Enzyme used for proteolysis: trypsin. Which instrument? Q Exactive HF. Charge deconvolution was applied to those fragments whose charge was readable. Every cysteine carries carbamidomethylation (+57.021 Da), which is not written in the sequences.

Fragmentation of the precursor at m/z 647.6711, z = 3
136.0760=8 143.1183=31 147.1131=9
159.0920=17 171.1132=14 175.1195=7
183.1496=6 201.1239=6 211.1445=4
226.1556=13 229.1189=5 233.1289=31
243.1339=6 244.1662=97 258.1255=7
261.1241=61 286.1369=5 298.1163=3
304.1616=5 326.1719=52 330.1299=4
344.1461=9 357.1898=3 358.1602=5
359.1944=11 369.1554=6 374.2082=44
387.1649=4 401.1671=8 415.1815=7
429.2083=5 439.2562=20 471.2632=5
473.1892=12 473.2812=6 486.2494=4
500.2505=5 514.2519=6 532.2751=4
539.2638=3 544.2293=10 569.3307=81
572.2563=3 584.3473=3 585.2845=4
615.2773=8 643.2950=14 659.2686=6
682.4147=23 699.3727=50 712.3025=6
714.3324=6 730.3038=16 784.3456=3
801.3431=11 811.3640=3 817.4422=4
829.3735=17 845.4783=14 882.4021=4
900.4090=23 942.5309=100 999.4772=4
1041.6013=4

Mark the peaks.
147.1131: y1 +K | 244.1662: y2 +P | 359.1944: y3 +D | 569.3307: y5 +PI | 682.4147: y6 +L | 845.4783: y7 +Y | 942.5309: y8 +P | 1041.6013: y9 +V | 171.1132: b2 +AV | 286.1369: b3 +D | 401.1671: b4 +D | 514.2519: b5 +L | 643.2950: b6 +E | 829.3735: b7 +W | 900.4090: b8 +A | 999.4772: b9 +V | 226.1556: y2-H2O | 811.3640: b7-H2O | 882.4021: b8-H2O | 143.1183: a2 | 183.1496: int. LP-CO | 201.1239: int. DL-CO | 211.1445: int. LP | 229.1189: int. DL | 233.1289: int. PY-CO | 243.1339: int. LE | 258.1255: int. WA | 261.1241: int. PY | 326.1719: int. PID | 330.1299: int. VDD | 344.1461: int. DDL | 357.1898: int. WAV | 358.1602: int. DLE | 369.1554: int. EWA-H2O | 374.2082: int. PYL | 387.1649: int. EWA | 439.2562: int. LPID | 471.2632: int. PYLP | 473.1892: int. DDLE | 500.2505: int. LEWA | 584.3473: int. PYLPI | 699.3727: int. PYLPID | 136.0760: imm Y | 159.0920: imm W

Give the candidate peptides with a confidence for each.
AVDDLEWAVPYLPIDPK [0.99]

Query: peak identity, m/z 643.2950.
That peak, m/z 643.2950, is b6: the first 6 residues (AVDDLE), charge 1+.